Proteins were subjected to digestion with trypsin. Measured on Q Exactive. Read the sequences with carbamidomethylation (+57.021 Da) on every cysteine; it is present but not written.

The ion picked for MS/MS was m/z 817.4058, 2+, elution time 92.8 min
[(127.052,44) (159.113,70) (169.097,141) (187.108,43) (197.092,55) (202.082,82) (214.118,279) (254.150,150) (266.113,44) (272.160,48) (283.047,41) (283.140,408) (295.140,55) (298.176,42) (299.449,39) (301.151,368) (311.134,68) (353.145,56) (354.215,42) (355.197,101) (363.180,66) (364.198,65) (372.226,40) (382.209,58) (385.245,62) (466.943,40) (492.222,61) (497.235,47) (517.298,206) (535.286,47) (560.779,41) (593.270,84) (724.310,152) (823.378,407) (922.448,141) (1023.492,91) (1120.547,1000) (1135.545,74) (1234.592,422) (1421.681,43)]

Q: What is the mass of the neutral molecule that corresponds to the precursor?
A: The value is 1632.797 Da, the product of (m/z − 1.00728) and 2.

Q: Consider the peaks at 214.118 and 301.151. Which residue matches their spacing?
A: Gap 87.033: serine (S), residue mass 87.032.

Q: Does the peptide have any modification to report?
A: No modification to report.

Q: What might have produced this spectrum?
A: {"VNSVNPTVVMTEMGR": "firm"}

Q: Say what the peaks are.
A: 159.113 [internal-SV-CO], 169.097 [internal-SV-H2O], 187.108 [internal-SV], 197.092 [b2-NH3], 202.082 [internal-NS], 214.118 [b2], 283.140 [b3-H2O], 298.176 [internal-PTV], 301.151 [b3], 363.180 [y3], 382.209 [b4-H2O], 492.222 [y4], 497.235 [b5-NH3], 560.779 [y10^2], 593.270 [y5], 724.310 [y6], 823.378 [y7], 922.448 [y8], 1023.492 [y9], 1120.547 [y10], 1234.592 [y11]

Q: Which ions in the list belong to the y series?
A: y3, y4, y5, y6, y7, y8, y9, y10 and y11.

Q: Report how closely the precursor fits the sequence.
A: From the calculated m/z, 817.4055, an error of +0.4 ppm follows.

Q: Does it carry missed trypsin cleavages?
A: No site was missed.